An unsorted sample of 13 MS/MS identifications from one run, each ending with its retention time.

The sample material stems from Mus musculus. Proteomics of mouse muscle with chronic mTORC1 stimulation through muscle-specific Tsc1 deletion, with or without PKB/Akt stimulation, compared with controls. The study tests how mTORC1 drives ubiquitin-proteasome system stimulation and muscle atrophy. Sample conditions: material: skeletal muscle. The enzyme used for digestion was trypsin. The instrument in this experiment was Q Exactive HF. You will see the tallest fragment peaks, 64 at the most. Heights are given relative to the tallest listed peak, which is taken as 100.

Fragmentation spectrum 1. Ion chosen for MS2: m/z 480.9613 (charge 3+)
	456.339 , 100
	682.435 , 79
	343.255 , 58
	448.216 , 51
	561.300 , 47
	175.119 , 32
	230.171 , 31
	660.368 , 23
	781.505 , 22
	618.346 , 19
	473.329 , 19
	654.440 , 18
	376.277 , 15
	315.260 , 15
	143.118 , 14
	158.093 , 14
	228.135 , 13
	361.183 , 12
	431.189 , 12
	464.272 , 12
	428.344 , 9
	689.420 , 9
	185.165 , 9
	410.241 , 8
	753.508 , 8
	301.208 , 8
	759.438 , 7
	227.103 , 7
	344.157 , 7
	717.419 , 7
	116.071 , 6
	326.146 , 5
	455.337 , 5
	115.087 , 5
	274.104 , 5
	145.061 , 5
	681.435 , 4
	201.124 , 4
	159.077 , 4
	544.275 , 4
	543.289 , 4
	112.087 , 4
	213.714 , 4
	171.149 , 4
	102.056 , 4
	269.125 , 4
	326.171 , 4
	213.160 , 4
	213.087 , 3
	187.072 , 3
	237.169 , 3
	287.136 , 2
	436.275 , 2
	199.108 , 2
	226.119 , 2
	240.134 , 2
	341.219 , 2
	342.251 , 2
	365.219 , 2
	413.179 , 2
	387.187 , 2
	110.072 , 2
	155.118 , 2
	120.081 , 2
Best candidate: (tmt)-LIPEVVLSGER
Match probability: 0.99
Annotation: {"102.056": "immonium E", "112.087": "immonium R-NH3", "145.061": "int SG", "158.093": "y_1-NH3", "159.077": "int GE-CO", "175.119": "y_1", "185.165": "int VL-CO", "187.072": "int GE", "199.108": "int PE-CO", "201.124": "int LS", "213.160": "int VL", "227.103": "int PE", "230.171": "tag ion", "274.104": "int SGE", "287.136": "y_2-NH3", "315.260": "a_1", "326.171": "int PEV", "343.255": "b_1", "344.157": "y_3-NH3", "361.183": "y_3", "387.187": "int LSGE", "428.344": "a_2", "431.189": "y_4-NH3", "448.216": "y_4", "456.339": "b_2", "543.289": "y_5-H2O", "544.275": "y_5-NH3", "561.300": "y_5", "654.440": "a_4", "660.368": "y_6", "682.435": "b_4", "753.508": "a_5", "759.438": "y_7", "781.505": "b_5"}
Elution time: 74.4 minutes

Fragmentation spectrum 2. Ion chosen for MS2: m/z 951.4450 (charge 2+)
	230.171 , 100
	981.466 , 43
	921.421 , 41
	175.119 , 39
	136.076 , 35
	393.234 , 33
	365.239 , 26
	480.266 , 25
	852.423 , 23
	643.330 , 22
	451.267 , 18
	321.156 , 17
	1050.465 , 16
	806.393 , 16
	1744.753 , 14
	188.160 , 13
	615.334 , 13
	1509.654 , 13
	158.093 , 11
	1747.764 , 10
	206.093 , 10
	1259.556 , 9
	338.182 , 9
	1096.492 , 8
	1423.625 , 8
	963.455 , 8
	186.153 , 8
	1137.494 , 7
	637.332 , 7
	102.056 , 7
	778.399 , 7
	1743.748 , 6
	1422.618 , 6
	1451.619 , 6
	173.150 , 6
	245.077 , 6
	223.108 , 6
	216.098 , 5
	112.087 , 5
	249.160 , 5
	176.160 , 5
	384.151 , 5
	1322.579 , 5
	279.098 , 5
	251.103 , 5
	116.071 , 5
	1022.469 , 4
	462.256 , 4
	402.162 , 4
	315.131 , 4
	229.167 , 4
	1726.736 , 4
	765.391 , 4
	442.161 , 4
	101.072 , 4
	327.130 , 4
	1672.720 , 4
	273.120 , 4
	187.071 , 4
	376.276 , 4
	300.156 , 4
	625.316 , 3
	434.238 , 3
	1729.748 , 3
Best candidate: (tmt)-YSYYDESQGEIYR
Match probability: 0.99
Annotation: {"101.072": "immonium Q", "102.056": "immonium E", "112.087": "immonium R-NH3", "136.076": "immonium Y", "158.093": "y_1-NH3", "175.119": "y_1", "187.071": "int GE", "216.098": "int SQ", "223.108": "int SY-CO", "230.171": "tag ion", "245.077": "int DE", "251.103": "int SY", "273.120": "int SQG", "279.098": "int YD", "300.156": "int GEI", "315.131": "int QGE", "321.156": "y_2-NH3", "338.182": "y_2", "365.239": "a_1", "393.234": "b_1", "402.162": "int ESQG", "434.238": "y_3-NH3", "442.161": "int YYD", "451.267": "y_3", "462.256": "b_2-H2O", "480.266": "b_2", "615.334": "a_3", "625.316": "b_3-H2O", "637.332": "y_5", "643.330": "b_3", "765.391": "y_6", "778.399": "a_4", "806.393": "b_4", "852.423": "y_7", "921.421": "b_5", "963.455": "y_8-H2O", "981.466": "y_8", "1022.469": "a_6", "1050.465": "b_6", "1096.492": "y_9", "1137.494": "b_7", "1259.556": "y_10", "1322.579": "b_9", "1422.618": "y_11", "1423.625": "a_10", "1451.619": "b_10", "1509.654": "y_12"}
Elution time: 42.0 minutes

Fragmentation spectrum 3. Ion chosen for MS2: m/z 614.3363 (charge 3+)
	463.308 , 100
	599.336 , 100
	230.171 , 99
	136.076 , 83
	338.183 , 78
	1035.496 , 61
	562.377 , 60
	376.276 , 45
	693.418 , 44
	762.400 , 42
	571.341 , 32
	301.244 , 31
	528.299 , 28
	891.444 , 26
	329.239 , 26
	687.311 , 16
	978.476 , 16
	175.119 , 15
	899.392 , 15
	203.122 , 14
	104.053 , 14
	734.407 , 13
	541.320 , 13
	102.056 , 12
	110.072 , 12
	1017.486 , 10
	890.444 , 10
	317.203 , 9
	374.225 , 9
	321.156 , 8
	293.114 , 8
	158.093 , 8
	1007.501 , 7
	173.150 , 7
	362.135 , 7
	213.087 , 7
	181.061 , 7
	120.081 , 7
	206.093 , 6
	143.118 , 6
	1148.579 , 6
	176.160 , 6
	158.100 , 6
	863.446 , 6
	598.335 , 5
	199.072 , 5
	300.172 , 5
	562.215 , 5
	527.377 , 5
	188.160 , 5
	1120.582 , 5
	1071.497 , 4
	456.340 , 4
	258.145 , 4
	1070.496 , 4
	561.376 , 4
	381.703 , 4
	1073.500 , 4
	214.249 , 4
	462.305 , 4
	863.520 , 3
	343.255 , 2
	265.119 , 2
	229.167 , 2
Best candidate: (tmt)-SGPGAYESGIMVSK(tmt)
Match probability: 0.99
Annotation: {"102.056": "immonium E", "104.053": "immonium M", "136.076": "immonium Y", "230.171": "tag ion", "258.145": "int SGI", "265.119": "int YE-CO", "293.114": "int YE", "317.203": "b_1", "374.225": "b_2", "376.276": "y_1", "463.308": "y_2", "528.299": "b_4", "562.377": "y_3", "571.341": "a_5", "599.336": "b_5", "693.418": "y_4", "734.407": "a_6", "762.400": "b_6", "863.446": "a_7", "863.520": "y_6", "891.444": "b_7", "978.476": "b_8", "1007.501": "a_9", "1017.486": "b_9-H2O", "1035.496": "b_9", "1120.582": "a_10", "1148.579": "b_10"}
Looks chimeric with: (tmt)-VPDFSDYR, 2+, precursor 614.32. Ions: y_1 175.119, y_2 338.183, b_3 541.320, y_5 687.311, b_6 890.444, y_7 899.392
Elution time: 49.5 minutes

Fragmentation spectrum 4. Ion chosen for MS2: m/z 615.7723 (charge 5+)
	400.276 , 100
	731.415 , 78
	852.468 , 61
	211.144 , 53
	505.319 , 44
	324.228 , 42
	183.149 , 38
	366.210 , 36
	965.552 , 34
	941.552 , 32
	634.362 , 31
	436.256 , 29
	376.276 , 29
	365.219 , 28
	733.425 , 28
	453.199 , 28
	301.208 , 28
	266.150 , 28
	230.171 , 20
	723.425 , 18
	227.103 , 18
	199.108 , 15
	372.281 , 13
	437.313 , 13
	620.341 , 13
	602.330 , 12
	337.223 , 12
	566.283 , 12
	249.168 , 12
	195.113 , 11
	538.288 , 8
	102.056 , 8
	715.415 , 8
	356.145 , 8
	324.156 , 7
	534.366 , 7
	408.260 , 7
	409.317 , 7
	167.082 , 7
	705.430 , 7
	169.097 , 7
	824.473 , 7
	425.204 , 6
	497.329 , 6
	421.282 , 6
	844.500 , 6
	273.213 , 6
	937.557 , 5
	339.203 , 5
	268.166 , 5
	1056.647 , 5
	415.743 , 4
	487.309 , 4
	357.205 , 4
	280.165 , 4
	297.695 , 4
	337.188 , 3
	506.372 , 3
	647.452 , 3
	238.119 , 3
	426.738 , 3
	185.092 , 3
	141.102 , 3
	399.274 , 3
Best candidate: (tmt)-AVPPEEIPPAVAPSIPLLLPLPEEK(tmt)
Match probability: 0.99
Annotation: {"102.056": "immonium E", "141.102": "int PA-CO", "167.082": "int PS-H2O", "169.097": "int PA", "183.149": "int IP-CO", "185.092": "int PS", "195.113": "int PP", "199.108": "int PE-CO", "211.144": "int IP", "227.103": "int PE", "230.171": "tag ion", "266.150": "int PPA", "268.166": "int PAV", "273.213": "a_1", "301.208": "b_1", "324.156": "int PPE", "324.228": "int IPL", "339.203": "int PAVA", "356.145": "int PEE", "357.205": "y_4-H2O++", "365.219": "int PPAV", "366.210": "y_4++", "372.281": "a_2", "376.276": "y_1", "400.276": "b_2", "421.282": "int LPLP", "436.256": "int PPAVA", "437.313": "int IPLL", "453.199": "int PPEE", "487.309": "y_2-H2O", "497.329": "b_3", "505.319": "y_2", "534.366": "int PLLLP", "566.283": "int PPEEI", "634.362": "y_3", "647.452": "int PLLLPL", "723.425": "b_5", "731.415": "y_4", "824.473": "a_6", "844.500": "y_5", "852.468": "b_6", "937.557": "a_7", "941.552": "y_6", "965.552": "b_7"}
Elution time: 96.4 minutes

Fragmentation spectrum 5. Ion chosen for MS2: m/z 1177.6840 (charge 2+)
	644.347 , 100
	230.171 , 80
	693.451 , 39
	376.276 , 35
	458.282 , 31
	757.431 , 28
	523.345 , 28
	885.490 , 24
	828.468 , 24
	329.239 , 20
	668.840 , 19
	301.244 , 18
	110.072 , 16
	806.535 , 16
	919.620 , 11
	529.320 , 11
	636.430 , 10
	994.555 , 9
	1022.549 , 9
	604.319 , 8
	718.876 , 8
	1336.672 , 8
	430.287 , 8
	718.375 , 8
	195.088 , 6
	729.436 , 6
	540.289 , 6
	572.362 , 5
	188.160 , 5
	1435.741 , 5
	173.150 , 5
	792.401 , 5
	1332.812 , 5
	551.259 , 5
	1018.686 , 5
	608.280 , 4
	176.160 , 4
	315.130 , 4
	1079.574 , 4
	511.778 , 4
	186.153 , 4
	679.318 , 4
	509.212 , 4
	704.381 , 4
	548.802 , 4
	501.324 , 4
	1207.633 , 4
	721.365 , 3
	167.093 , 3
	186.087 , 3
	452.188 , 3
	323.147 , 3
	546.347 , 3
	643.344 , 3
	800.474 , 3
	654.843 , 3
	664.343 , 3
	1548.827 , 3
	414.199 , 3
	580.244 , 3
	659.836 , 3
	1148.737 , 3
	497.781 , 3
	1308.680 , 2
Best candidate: (tmt)-VEADLAGHGQEVLIGLFK(tmt)
Match probability: 0.99
Annotation: {"110.072": "immonium H", "167.093": "int GH-CO", "186.087": "int GQ", "195.088": "int GH", "230.171": "tag ion", "301.244": "a_1", "315.130": "int GQE", "323.147": "int HGQ", "329.239": "b_1", "376.276": "y_1", "414.199": "int GQEV", "430.287": "a_2", "452.188": "int HGQE", "458.282": "b_2", "501.324": "a_3", "523.345": "y_2", "529.320": "b_3", "540.289": "b_9++", "604.319": "b_10++", "636.430": "y_3", "644.347": "b_4", "659.836": "b_11-H2O++", "668.840": "b_11++", "693.451": "y_4", "718.375": "b_12++", "718.876": "b_12++ isotope", "729.436": "a_5", "757.431": "b_5", "800.474": "a_6", "806.535": "y_5", "828.468": "b_6", "885.490": "b_7", "919.620": "y_6", "994.555": "a_8", "1018.686": "y_7", "1022.549": "b_8", "1079.574": "b_9", "1207.633": "b_10", "1308.680": "a_11", "1332.812": "y_10", "1336.672": "b_11", "1435.741": "b_12", "1548.827": "b_13"}
Elution time: 82.7 minutes

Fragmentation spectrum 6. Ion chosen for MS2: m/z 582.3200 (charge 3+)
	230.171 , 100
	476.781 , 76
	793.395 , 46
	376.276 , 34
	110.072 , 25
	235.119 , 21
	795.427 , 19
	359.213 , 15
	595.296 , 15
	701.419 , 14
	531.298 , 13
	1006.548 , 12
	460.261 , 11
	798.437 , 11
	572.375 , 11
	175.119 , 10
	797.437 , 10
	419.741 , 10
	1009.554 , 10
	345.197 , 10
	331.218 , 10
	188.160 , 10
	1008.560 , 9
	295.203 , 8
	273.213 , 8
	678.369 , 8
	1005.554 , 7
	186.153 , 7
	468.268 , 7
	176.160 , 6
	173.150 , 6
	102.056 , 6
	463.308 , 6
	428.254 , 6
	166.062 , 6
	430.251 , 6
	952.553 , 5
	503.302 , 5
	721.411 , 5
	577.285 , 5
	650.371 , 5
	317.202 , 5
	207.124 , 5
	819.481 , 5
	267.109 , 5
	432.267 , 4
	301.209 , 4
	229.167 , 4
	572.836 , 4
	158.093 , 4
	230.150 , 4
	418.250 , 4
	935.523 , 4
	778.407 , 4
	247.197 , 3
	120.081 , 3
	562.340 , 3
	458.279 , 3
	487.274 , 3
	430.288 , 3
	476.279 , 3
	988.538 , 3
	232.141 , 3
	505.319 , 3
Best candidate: (tmt)-ETAFDPHEGRK(tmt)
Match probability: 0.99
Annotation: {"102.056": "immonium E", "110.072": "immonium H", "120.081": "immonium F", "207.124": "int PH-CO", "230.171": "tag ion", "235.119": "int PH", "267.109": "int HE", "295.203": "y_3++", "331.218": "a_1", "359.213": "b_1", "376.276": "y_1", "419.741": "y_5-NH3++", "428.254": "y_5++", "432.267": "a_2", "460.261": "b_2", "468.268": "y_6-NH3++", "476.781": "y_6++", "503.302": "a_3", "531.298": "b_3", "572.375": "y_3-NH3", "577.285": "int PHEGR", "650.371": "a_4", "678.369": "b_4", "701.419": "y_4-NH3", "793.395": "b_5", "935.523": "y_6-NH3", "952.553": "y_6"}
Elution time: 24.5 minutes

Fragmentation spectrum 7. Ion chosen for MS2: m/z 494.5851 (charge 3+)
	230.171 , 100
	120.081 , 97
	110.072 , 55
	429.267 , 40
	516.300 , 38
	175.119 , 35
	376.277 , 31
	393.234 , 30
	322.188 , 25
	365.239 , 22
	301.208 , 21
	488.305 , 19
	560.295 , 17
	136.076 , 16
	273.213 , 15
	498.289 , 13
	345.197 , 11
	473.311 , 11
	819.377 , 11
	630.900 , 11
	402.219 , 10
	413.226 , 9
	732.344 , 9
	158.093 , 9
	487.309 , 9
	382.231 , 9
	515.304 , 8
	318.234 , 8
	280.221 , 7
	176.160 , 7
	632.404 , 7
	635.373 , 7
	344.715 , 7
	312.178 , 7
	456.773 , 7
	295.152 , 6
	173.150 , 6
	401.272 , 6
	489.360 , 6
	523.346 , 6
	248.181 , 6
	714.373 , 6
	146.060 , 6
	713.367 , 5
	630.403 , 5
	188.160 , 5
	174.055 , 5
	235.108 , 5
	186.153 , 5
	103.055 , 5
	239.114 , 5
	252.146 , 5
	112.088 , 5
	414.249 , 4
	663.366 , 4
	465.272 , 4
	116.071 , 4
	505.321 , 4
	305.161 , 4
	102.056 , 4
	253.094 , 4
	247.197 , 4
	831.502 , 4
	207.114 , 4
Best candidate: (tmt)-AQSFSGDFTHR
Match probability: 0.99
Annotation: {"110.072": "immonium H", "112.088": "immonium R-NH3", "120.081": "immonium F", "158.093": "y_1-NH3", "175.119": "y_1", "207.114": "int SF-CO", "230.171": "tag ion", "235.108": "int SF", "239.114": "int TH", "273.213": "a_1", "295.152": "y_2-NH3", "301.208": "b_1", "312.178": "y_2", "401.272": "a_2", "413.226": "y_3", "429.267": "b_2", "488.305": "a_3", "498.289": "b_3-H2O", "516.300": "b_3", "560.295": "y_4", "635.373": "a_4", "663.366": "b_4", "732.344": "y_6", "819.377": "y_7"}
Elution time: 35.4 minutes

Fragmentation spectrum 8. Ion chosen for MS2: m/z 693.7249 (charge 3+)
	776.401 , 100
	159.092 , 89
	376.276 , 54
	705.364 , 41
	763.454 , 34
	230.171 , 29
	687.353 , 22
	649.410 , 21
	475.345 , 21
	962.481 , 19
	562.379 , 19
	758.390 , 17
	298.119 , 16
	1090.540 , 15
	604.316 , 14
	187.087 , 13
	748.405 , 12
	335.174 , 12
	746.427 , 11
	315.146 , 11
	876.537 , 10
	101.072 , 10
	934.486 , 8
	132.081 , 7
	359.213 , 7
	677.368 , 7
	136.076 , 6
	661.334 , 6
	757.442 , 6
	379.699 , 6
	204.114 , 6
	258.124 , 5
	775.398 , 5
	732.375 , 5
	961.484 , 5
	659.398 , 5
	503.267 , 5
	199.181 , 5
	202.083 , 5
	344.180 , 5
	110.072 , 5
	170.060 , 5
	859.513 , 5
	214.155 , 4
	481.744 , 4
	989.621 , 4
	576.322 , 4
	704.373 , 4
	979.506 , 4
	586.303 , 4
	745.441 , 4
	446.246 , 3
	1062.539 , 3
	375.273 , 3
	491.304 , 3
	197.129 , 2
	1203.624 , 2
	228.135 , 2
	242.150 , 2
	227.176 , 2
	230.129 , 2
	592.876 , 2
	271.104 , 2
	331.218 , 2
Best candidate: (tmt)-ESGTTAWQLINSSVK(tmt)
Match probability: 0.99
Annotation: {"101.072": "immonium Q", "159.092": "immonium W", "199.181": "int LI-CO", "202.083": "int NS", "214.155": "int QL-CO", "227.176": "int LI", "228.135": "int IN", "230.129": "int AW-CO", "230.171": "tag ion", "242.150": "int QL", "258.124": "int AW", "315.146": "int WQ", "331.218": "a_1", "359.213": "b_1", "376.276": "y_1", "446.246": "b_2", "475.345": "y_2", "503.267": "b_3", "562.379": "y_3", "576.322": "a_4", "586.303": "b_4-H2O", "604.316": "b_4", "649.410": "y_4", "677.368": "a_5", "687.353": "b_5-H2O", "705.364": "b_5", "745.441": "y_5-H2O", "746.427": "y_5-NH3", "748.405": "a_6", "758.390": "b_6-H2O", "763.454": "y_5", "776.401": "b_6", "859.513": "y_6-NH3", "876.537": "y_6", "934.486": "a_7", "962.481": "b_7", "989.621": "y_7", "1062.539": "a_8", "1090.540": "b_8", "1203.624": "b_9"}
Elution time: 67.7 minutes

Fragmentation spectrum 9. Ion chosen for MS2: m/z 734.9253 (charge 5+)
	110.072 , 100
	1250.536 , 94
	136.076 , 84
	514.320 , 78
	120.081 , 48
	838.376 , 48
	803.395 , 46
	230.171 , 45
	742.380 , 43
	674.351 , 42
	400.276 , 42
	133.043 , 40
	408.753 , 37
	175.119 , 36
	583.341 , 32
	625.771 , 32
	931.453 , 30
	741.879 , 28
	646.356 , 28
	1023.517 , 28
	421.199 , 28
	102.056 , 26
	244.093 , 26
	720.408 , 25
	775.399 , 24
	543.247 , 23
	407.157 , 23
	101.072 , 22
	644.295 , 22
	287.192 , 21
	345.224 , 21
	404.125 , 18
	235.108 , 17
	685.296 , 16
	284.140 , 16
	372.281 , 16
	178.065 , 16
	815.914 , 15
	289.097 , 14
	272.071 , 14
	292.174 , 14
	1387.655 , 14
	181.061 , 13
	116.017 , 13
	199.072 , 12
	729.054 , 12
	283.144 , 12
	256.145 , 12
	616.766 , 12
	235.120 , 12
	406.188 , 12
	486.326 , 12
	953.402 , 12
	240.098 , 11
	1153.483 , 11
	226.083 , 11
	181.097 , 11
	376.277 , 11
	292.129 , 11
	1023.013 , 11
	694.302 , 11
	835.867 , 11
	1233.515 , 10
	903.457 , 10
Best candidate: (tmt)-GLNC(cam)EQC(cam)QDFYQDLPWHPAEDGHTHAC(cam)R
Match probability: 0.99
Annotation: {"101.072": "immonium Q", "102.056": "immonium E", "110.072": "immonium H", "120.081": "immonium F", "133.043": "immonium C(cam)", "136.076": "immonium Y", "175.119": "y_1", "230.171": "tag ion", "235.120": "int HP", "244.093": "int QD", "256.145": "int PW-CO", "284.140": "int PW", "287.192": "b_1", "289.097": "int QC(cam)", "292.129": "int YQ", "372.281": "a_2", "400.276": "b_2", "404.125": "int NC(cam)E", "406.188": "y_3", "407.157": "int YQD", "421.199": "int PWH", "486.326": "a_3", "514.320": "b_3", "543.247": "y_4", "616.766": "y_11-H2O++", "625.771": "y_11++", "644.295": "y_5", "646.356": "a_4", "674.351": "b_4", "685.296": "y_12-H2O++", "694.302": "y_12++", "775.399": "a_5", "803.395": "b_5", "835.867": "y_14++", "838.376": "y_7", "903.457": "a_6", "931.453": "b_6", "953.402": "y_8", "1153.483": "y_10", "1233.515": "y_11-NH3", "1250.536": "y_11"}
Elution time: 56.3 minutes

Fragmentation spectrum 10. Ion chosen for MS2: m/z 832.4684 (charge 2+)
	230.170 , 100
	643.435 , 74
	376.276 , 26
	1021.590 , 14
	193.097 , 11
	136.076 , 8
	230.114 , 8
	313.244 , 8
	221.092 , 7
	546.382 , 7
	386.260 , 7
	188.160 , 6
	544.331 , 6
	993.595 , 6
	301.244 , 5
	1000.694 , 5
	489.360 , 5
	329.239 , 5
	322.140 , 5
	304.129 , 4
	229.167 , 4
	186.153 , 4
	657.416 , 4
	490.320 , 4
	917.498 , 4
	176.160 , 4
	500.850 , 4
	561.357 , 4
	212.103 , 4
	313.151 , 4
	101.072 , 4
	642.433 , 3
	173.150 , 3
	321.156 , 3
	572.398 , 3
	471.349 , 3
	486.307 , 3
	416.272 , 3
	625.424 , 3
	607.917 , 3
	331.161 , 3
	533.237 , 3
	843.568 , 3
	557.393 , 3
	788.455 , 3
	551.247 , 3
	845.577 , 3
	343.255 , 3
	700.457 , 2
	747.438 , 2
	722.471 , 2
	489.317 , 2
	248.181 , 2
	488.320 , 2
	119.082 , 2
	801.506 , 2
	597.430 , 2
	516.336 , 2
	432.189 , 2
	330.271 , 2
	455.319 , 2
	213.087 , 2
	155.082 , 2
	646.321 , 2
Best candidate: (tmt)-VSQLMEWANK(tmt)
Match probability: 0.99
Annotation: {"101.072": "immonium Q", "230.170": "tag ion", "301.244": "a_1", "329.239": "b_1", "376.276": "y_1", "416.272": "b_2", "490.320": "y_2", "516.336": "a_3", "544.331": "b_3", "561.357": "y_3", "657.416": "b_4", "747.438": "y_4", "788.455": "b_5", "917.498": "b_6"}
Elution time: 71.0 minutes

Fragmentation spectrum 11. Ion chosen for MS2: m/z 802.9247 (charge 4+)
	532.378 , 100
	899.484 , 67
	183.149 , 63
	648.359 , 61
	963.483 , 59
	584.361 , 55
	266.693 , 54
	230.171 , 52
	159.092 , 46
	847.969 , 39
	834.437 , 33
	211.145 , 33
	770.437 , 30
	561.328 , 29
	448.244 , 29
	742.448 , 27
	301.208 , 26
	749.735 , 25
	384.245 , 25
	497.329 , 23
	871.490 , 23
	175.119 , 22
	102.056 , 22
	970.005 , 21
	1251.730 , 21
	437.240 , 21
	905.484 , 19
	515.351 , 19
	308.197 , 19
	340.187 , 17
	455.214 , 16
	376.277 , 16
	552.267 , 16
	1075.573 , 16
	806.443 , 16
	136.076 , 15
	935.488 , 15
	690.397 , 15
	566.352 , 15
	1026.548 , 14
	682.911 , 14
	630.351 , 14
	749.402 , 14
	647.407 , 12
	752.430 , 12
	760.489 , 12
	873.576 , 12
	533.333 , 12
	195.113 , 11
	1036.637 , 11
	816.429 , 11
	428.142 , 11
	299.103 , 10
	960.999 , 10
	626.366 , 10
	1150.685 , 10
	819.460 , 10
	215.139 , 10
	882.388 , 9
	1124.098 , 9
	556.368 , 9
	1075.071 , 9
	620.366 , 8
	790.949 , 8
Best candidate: (tmt)-AM(ox)LSWEPPLEDGGSEITNYIIDK(tmt)R
Match probability: 0.99
Annotation: {"102.056": "immonium E", "136.076": "immonium Y", "159.092": "immonium W", "175.119": "y_1", "183.149": "int PL-CO", "195.113": "int PP", "211.145": "int PL", "215.139": "int IT", "230.171": "tag ion", "266.693": "y_2++", "301.208": "b_1", "308.197": "int PPL", "340.187": "int PLE", "384.245": "b_2-CH4SO", "437.240": "int EPPL", "448.244": "b_2", "455.214": "int PLED", "497.329": "b_3-CH4SO", "515.351": "y_2-NH3", "532.378": "y_2", "533.333": "a_3", "552.267": "int PPLED", "561.328": "b_3", "584.361": "b_4-CH4SO", "620.366": "a_4", "626.366": "y_8++", "630.351": "b_4-H2O", "647.407": "y_3", "648.359": "b_4", "682.911": "y_9++", "749.402": "y_18+++", "749.735": "y_18+++ isotope", "760.489": "y_4", "770.437": "b_5-CH4SO", "790.949": "y_11++", "806.443": "a_5", "816.429": "b_5-H2O", "819.460": "y_12++", "834.437": "b_5", "847.969": "y_13++", "873.576": "y_5", "899.484": "b_6-CH4SO", "905.484": "y_14++", "935.488": "a_6", "960.999": "y_15-H2O++", "963.483": "b_6", "970.005": "y_15++", "1026.548": "y_16++", "1036.637": "y_6", "1075.071": "y_17++", "1075.573": "y_17++ isotope", "1150.685": "y_7", "1251.730": "y_8"}
Elution time: 85.8 minutes

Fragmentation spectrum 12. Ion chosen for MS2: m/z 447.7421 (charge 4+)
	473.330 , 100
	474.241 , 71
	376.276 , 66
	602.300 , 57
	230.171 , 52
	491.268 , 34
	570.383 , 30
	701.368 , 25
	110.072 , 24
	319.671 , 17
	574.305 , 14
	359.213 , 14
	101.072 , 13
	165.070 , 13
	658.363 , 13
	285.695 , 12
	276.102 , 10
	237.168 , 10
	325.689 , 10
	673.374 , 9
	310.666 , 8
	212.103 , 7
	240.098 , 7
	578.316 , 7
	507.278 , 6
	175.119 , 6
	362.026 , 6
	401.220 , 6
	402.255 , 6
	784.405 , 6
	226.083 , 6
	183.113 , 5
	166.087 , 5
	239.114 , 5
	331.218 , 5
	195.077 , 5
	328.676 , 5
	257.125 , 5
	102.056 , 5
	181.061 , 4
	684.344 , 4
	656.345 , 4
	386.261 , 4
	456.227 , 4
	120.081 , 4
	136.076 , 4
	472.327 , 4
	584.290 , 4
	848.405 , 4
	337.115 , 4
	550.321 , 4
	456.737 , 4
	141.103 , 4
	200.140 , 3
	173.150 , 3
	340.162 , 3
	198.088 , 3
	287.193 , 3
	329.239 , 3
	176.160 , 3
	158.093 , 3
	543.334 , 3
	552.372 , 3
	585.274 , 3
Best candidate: (tmt)-EDQVM(ox)QQNPPK(tmt)
Match probability: 0.99
Annotation: {"101.072": "immonium Q", "102.056": "immonium E", "212.103": "int NP", "230.171": "tag ion", "237.168": "y_2++", "257.125": "int QQ", "276.102": "int M(ox)Q", "285.695": "y_3++", "331.218": "a_1", "340.162": "int QNP", "359.213": "b_1", "376.276": "y_1", "456.227": "b_2-H2O", "473.330": "y_2", "474.241": "b_2", "552.372": "y_3-H2O", "570.383": "y_3", "574.305": "a_3", "584.290": "b_3-H2O", "585.274": "b_3-NH3", "602.300": "b_3", "673.374": "a_4", "684.344": "b_4-NH3", "701.368": "b_4", "784.405": "b_5-CH4SO", "848.405": "b_5"}
Elution time: 26.5 minutes

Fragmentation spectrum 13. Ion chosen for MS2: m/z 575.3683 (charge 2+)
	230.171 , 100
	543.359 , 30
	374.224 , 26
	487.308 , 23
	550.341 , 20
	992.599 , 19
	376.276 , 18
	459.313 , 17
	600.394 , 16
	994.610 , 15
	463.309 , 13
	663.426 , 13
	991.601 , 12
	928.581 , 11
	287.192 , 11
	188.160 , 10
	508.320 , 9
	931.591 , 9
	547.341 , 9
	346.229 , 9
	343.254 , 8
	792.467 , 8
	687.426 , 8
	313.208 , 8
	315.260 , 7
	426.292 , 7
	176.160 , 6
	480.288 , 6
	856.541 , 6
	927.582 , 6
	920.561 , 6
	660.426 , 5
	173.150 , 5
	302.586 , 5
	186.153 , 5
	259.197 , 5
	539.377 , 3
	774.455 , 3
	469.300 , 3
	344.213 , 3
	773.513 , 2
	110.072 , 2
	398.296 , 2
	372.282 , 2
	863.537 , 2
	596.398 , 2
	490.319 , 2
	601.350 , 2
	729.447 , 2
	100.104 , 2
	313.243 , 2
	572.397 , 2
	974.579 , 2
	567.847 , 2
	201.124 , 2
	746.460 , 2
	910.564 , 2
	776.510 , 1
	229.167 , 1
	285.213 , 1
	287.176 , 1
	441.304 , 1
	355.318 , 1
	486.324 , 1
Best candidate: (tmt)-GSILSSK(tmt)
Match probability: 0.98
Annotation: {"230.171": "tag ion", "259.197": "a_1", "287.192": "b_1", "346.229": "a_2", "374.224": "b_2", "376.276": "y_1", "459.313": "a_3", "463.309": "y_2", "469.300": "b_3-H2O", "487.308": "b_3", "550.341": "y_3", "572.397": "a_4", "600.394": "b_4", "663.426": "y_4", "687.426": "b_5", "746.460": "a_6", "774.455": "b_6", "776.510": "y_5", "863.537": "y_6"}
Elution time: 34.7 minutes